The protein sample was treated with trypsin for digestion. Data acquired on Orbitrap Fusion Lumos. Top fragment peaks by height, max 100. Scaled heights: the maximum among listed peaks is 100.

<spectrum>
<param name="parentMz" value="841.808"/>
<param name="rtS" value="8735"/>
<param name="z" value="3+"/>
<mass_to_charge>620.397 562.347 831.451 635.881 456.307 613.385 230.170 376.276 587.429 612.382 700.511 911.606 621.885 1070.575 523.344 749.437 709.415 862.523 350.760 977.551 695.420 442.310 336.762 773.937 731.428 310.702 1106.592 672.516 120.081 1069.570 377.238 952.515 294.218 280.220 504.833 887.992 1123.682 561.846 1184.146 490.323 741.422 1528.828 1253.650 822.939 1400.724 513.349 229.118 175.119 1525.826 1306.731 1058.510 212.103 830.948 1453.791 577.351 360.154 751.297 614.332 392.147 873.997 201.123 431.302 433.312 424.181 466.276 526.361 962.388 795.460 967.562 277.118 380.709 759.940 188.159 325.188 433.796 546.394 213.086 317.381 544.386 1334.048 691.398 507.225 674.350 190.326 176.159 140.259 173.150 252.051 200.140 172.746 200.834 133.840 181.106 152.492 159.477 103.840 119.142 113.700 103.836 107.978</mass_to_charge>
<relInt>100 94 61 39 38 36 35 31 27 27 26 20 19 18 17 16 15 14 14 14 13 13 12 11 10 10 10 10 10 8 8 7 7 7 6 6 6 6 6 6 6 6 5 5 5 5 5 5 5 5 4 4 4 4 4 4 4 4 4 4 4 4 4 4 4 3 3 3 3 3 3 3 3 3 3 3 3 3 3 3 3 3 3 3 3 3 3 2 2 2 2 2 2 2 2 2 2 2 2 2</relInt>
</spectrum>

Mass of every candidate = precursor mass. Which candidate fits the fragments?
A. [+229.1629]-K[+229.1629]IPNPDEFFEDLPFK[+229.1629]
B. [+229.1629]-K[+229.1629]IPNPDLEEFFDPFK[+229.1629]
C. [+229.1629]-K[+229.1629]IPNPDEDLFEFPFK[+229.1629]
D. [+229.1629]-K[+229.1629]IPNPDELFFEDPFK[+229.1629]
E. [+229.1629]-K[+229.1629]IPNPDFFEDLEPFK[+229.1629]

Answer: E

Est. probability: 0.99
Fragment matches:
376.276: y1
523.344: y2
620.397: y3
310.702: y3^2
749.437: y4
862.523: y5
977.551: y6
1106.592: y7
1253.650: y8
1400.724: y9
587.429: b1
294.218: b1^2
700.511: b2
350.760: b2^2
911.606: b4
456.307: b4^2
504.833: b5^2
1123.682: b6
562.347: b6^2
635.881: b7^2
709.415: b8^2
773.937: b9^2
831.451: b10^2
887.992: b11^2
952.515: b12^2
731.428: y4-H2O
822.939: b10-NH3^2
672.516: a2
201.123: int. DL-CO
212.103: int. PN
213.086: int. PD
229.118: int. DL
277.118: int. FE
325.188: int. IPN
360.154: int. PDF
392.147: int. FED
424.181: int. PNPD
507.225: int. PDFF
751.297: int. PDFFED
120.081: imm. F
230.170: whole tag